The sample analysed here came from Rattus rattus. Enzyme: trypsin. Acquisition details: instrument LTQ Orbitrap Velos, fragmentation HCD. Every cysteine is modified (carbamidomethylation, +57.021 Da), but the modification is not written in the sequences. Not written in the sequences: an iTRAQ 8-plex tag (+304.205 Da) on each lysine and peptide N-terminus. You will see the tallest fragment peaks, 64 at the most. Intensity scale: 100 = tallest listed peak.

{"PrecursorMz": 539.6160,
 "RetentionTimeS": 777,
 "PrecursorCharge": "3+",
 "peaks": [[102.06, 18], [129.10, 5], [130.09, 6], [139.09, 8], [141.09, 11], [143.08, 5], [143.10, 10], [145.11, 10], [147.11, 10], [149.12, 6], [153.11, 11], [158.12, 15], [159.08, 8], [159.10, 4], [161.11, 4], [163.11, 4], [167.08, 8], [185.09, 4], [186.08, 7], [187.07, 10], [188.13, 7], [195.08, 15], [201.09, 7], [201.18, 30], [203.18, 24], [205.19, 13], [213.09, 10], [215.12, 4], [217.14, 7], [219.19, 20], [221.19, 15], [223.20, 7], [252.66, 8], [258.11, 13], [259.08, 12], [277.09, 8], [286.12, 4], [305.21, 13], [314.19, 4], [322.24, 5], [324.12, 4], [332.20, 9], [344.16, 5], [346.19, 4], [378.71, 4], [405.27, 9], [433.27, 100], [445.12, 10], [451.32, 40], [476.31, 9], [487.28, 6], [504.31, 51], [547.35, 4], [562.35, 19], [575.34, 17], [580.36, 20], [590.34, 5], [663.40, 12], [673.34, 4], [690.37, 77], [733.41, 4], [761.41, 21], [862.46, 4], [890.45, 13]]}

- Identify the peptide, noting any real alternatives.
  QAADAEM[Oxidation]EK
Chance of being right: 0.99
Other possibilities: none

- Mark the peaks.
  102.06 -> Imm-E | 143.08 -> internal AA | 159.08 -> internal AD-CO | 187.07 -> internal AD | 201.09 -> internal AE | 258.11 -> internal AAD | 259.08 -> internal EM[Oxidation]-H2O | 277.09 -> internal EM[Oxidation] | 305.21 -> whole tag | 405.27 -> a1 | 433.27 -> b1 | 451.32 -> y1 | 476.31 -> a2 | 487.28 -> b2-NH3 | 504.31 -> b2 | 547.35 -> a3 | 562.35 -> y2-H2O | 575.34 -> b3 | 580.36 -> y2 | 663.40 -> y3-CH4SO | 673.34 -> b4-NH3 | 690.37 -> b4 | 733.41 -> a5 | 761.41 -> b5 | 862.46 -> a6 | 890.45 -> b6

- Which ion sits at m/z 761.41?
  m/z: 761.41 | Ion: b5 | Description: the first 5 residues (QAADA), charge 1+